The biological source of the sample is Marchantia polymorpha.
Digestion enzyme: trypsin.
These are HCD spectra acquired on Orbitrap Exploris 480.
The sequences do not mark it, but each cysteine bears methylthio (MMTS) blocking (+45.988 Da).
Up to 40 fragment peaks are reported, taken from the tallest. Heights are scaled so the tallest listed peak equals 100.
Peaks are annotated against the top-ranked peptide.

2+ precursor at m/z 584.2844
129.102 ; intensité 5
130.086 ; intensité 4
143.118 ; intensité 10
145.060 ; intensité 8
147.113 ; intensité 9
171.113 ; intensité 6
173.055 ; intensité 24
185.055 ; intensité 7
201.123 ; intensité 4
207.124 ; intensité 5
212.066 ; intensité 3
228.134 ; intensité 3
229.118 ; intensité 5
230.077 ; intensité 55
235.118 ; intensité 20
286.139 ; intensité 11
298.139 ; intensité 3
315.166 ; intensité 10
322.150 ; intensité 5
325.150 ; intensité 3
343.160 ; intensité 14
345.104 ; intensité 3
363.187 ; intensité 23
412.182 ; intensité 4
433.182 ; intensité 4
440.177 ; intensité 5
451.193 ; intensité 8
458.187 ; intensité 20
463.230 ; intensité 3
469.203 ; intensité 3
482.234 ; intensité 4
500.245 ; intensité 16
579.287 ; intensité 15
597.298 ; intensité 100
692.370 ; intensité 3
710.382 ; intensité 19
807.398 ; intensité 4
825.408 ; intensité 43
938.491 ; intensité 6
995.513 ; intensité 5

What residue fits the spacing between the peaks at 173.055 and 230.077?
A residue mass of 57.021, that of glycine (G), matches the observed gap of 57.022.

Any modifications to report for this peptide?
Modifications to report: none.

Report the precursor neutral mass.
1166.554 Da, where the mass equals 2 times (m/z − 1.00728).

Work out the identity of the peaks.
y5: 597.298
b3: 230.077
y7: 825.408
b2: 173.055
y3: 363.187
b5: 458.187
internal PH: 235.118
y6: 710.382
y4: 500.245
y5-H2O: 579.287
b4: 343.160
internal GLD: 286.139
internal GL-CO: 143.118
a4: 315.166
y1: 147.113
a2: 145.060
internal PHSE: 451.193
internal GL: 171.113
y8: 938.491
b5-H2O: 440.177
y9: 995.513
internal PH-CO: 207.124
internal LD: 229.118
y1-H2O: 129.102
internal PHS: 322.150
y7-H2O: 807.398
y1-NH3: 130.086
internal LD-CO: 201.123
y4-H2O: 482.234
internal GGL: 228.134
internal DIPH: 463.230
b3-H2O: 212.066
y6-H2O: 692.370
b4-H2O: 325.150

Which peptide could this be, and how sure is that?
1) DGGLDIPHSEK	very high, 99%

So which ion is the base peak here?
Assignment for m/z 597.298: y5, i.e. the last 5 residues (PHSEK), charge 1+.

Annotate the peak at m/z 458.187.
The peak at m/z 458.187 is the ion b5, which here means the first 5 residues (DGGLD), charge 1+.

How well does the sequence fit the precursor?
The theoretical value, m/z 584.2857, yields a relative error of -2.2 ppm.

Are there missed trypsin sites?
None present.